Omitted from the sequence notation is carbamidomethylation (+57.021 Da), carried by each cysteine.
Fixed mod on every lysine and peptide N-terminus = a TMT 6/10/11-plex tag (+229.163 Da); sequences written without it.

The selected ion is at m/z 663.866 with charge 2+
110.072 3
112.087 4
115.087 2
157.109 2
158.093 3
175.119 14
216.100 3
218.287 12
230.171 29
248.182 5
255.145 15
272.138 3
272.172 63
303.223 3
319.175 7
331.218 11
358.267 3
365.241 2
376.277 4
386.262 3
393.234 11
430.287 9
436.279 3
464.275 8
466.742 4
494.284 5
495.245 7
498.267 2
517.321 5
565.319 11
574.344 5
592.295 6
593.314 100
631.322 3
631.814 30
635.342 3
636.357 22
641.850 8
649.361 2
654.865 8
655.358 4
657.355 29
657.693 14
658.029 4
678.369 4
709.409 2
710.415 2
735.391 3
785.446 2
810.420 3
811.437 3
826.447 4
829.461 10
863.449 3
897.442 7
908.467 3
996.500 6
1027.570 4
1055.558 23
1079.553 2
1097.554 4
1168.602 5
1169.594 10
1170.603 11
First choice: TVSGPGTPEPR [high, 99%]
Theoretical neutral mass: 1325.7142 Da
Matched intensity: 35%
Backbone bonds with an ion: 7 of 10
Measured neutral mass: 1325.717 Da
Matched peaks:
- 112.087: imm R-NH3
- 157.109: y1-H2O
- 158.093: y1-NH3
- 175.119: y1
- 230.171: whole tag
- 255.145: y2-NH3
- 272.172: y2
- 303.223: a1
- 331.218: b1
- 430.287: b2
- 498.267: y4
- 517.321: b3
- 574.344: b4
- 654.865: p-H2O(2+)
- 829.461: b7
- 897.442: y9
- 1055.558: b9

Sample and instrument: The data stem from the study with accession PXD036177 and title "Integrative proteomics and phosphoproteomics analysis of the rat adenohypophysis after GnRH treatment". organism=Rattus norvegicus. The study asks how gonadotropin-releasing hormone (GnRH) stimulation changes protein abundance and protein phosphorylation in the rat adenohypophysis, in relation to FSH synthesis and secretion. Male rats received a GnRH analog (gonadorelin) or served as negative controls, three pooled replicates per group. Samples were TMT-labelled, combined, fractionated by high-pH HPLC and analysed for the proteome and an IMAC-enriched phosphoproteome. Digestion enzyme: trypsin. MS instrument: Q Exactive HF | fragmentation: HCD.